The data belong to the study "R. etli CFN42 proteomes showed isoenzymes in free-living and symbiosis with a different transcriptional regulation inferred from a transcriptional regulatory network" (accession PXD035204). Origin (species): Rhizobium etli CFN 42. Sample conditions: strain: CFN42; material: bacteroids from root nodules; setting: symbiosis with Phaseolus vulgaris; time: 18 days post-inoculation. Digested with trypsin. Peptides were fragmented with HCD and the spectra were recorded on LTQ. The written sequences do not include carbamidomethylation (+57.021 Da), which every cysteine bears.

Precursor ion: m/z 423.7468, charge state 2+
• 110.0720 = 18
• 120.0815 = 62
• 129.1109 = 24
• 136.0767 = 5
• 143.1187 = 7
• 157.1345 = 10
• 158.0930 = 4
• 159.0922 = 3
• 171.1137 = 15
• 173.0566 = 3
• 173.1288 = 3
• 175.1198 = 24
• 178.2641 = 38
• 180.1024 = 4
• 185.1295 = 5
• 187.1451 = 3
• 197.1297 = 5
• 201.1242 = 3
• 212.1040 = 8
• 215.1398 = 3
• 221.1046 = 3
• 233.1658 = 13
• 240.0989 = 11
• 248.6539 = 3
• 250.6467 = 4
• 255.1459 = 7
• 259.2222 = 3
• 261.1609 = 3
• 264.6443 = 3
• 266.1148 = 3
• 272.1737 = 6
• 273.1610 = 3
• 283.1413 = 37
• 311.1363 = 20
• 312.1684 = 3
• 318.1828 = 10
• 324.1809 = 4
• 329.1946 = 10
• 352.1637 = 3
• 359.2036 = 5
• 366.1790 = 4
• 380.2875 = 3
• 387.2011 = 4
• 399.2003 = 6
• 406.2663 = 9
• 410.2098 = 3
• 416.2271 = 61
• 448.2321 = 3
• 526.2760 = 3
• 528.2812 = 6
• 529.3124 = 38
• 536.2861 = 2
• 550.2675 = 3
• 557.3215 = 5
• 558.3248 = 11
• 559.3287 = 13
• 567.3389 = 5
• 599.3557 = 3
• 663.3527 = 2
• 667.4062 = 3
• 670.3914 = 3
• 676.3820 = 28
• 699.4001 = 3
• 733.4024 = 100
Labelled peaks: y1 +R (175.1198), y2 +P (272.1737), y3 +G (329.1946), y4 +S (416.2271), y5 +I (529.3124), y6 +F (676.3820), y7 +G (733.4024), b2 +IG (171.1137), b3 +F (318.1828), y1-NH3 (158.0930), y2-NH3 (255.1459), y3-NH3 (312.1684), y4-NH3 (399.2003), a2 (143.1187), internal IS-CO (173.1288), internal IS (201.1242), internal FI-CO (233.1658), internal FI (261.1609), imm(F) (120.0815)
Rank 1: IGFISGPR - 99%
Modifications: none
Calculated monoisotopic mass: 845.4759 Da
Matched intensity: 56%
Backbone bonds with an ion: 7 of 7
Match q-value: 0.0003
Source protein: Probable transcriptional regulator protein, LacI family (RHE_CH00611, Q2KCK9)
Protein positions: 176-183
Taxon: Rhizobium etli
Order not fixed by the main ion series: none